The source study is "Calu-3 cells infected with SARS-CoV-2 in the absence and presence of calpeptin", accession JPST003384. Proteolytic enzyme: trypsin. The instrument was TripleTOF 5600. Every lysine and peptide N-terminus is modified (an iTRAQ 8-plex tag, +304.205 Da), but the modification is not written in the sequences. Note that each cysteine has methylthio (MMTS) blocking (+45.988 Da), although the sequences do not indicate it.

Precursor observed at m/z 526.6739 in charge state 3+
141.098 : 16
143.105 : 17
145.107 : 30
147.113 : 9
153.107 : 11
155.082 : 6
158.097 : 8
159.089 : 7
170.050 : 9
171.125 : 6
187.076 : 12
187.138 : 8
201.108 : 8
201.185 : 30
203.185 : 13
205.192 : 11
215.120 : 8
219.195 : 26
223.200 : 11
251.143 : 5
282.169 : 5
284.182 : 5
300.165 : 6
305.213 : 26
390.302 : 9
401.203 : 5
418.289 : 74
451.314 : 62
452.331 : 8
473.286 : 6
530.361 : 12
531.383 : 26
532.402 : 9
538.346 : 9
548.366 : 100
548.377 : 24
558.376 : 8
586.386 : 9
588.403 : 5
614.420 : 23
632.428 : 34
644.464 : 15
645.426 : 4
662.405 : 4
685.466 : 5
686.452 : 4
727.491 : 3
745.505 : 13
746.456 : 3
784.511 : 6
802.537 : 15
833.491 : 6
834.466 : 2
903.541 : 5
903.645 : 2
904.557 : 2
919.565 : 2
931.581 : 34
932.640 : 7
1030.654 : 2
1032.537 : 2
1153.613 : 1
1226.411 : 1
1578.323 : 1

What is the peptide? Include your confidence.
ILTLGEVPK
Conf.: confident, 99%

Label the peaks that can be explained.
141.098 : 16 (?)
143.105 : 17 (?)
145.107 : 30 (?)
147.113 : 9 (?)
153.107 : 11 (?)
155.082 : 6 (?)
158.097 : 8 (?)
159.089 : 7 (?)
170.050 : 9 (?)
171.125 : 6 (?)
187.076 : 12 (?)
187.138 : 8 (?)
201.108 : 8 (?)
201.185 : 30 (?)
203.185 : 13 (?)
205.192 : 11 (?)
215.120 : 8 (?)
219.195 : 26 (?)
223.200 : 11 (?)
251.143 : 5 (?)
282.169 : 5 (?)
284.182 : 5 (?)
300.165 : 6 (?)
305.213 : 26 (whole tag)
390.302 : 9 (a1)
401.203 : 5 (internal TLGE)
418.289 : 74 (b1)
451.314 : 62 (y1)
452.331 : 8 (?)
473.286 : 6 (?)
530.361 : 12 (y2-H2O)
531.383 : 26 (b2)
532.402 : 9 (?)
538.346 : 9 (?)
548.366 : 100 (y2)
548.377 : 24 (?)
558.376 : 8 (?)
586.386 : 9 (?)
588.403 : 5 (?)
614.420 : 23 (b3-H2O)
632.428 : 34 (b3)
644.464 : 15 (?)
645.426 : 4 (?)
662.405 : 4 (?)
685.466 : 5 (?)
686.452 : 4 (?)
727.491 : 3 (b4-H2O)
745.505 : 13 (b4)
746.456 : 3 (?)
784.511 : 6 (b5-H2O)
802.537 : 15 (b5)
833.491 : 6 (y5)
834.466 : 2 (?)
903.541 : 5 (?)
903.645 : 2 (?)
904.557 : 2 (?)
919.565 : 2 (?)
931.581 : 34 (b6)
932.640 : 7 (?)
1030.654 : 2 (b7)
1032.537 : 2 (?)
1153.613 : 1 (?)
1226.411 : 1 (?)
1578.323 : 1 (?)

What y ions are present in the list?
y1, y2 and y5.

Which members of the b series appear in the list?
b1, b2, b3, b4, b5, b6 and b7.

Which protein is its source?
Exportin-7 (XPO7, Q9UIA9), residues 813 to 821.

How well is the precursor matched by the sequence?
m/z (calc) = 526.6744; error = -0.9 ppm.